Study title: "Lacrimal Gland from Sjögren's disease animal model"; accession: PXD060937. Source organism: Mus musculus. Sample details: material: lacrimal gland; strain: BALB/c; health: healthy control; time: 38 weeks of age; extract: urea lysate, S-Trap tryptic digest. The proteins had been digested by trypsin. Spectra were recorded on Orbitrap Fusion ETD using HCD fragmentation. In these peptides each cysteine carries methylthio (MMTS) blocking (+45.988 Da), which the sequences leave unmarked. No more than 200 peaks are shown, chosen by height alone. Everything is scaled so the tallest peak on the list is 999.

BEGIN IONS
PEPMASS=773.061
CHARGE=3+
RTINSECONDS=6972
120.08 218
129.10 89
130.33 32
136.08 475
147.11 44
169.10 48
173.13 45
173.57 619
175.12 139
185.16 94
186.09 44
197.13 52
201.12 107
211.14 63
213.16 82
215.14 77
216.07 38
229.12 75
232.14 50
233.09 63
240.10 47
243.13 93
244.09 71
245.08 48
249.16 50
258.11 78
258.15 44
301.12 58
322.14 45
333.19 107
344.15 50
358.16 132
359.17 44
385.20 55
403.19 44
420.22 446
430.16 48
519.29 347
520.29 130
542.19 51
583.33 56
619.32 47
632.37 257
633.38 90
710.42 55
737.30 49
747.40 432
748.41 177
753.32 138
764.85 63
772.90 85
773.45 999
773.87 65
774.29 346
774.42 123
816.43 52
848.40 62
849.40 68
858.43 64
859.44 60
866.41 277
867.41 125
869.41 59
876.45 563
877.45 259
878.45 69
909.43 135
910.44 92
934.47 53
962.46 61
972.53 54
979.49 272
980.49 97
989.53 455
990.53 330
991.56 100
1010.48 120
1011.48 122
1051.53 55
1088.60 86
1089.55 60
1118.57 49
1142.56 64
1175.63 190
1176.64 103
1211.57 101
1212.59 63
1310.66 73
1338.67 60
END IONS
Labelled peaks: 175.12 (y1 +R), 232.14 (y2 +G), 333.19 (y3 +T), 420.22 (y4 +S), 519.29 (y5 +V), 632.37 (y6 +L), 747.40 (y7 +D), 876.45 (y8 +E), 989.53 (y9 +L), 1088.60 (y10 +V), 1175.63 (y11 +S), 753.32 (b6), 866.41 (b7 +L), 979.49 (b8 +L), 1142.56 (b9 +Y), 403.19 (y4-NH3), 858.43 (y8-H2O), 848.40 (b7-H2O), 962.46 (b8-NH3), 1211.57 (b10-H2O), 1310.66 (b11-H2O), 185.16 (VL-CO internal), 201.12 (DL-CO internal), 213.16 (VL internal), 215.14 (LE-CO internal), 229.12 (DL internal), 240.10 (QE-H2O internal), 243.13 (LE internal), 245.08 (ED internal), 258.11 (QE internal), 358.16 (LED internal), 120.08 (immonium F), 136.08 (immonium Y), 520.29 (y5 isotope), 748.41 (y7 isotope), 849.40 (b7-H2O isotope), 859.44 (y8-H2O isotope), 867.41 (b7 isotope), 877.45 (y8 isotope), 878.45 (y8 2nd isotope), 980.49 (b8 isotope), 990.53 (y9 isotope), 1176.64 (y11 isotope)
Peptide call: YGFQEQLLYSVLEDLVSTGR
Estimated probability: 99%
Mods: none
Cleavages seen: 14 of 19
From protein: E3 UFM1-protein ligase 1 (Ufl1, Q8CCJ3)
Precursor neutral mass: 2316.161 Da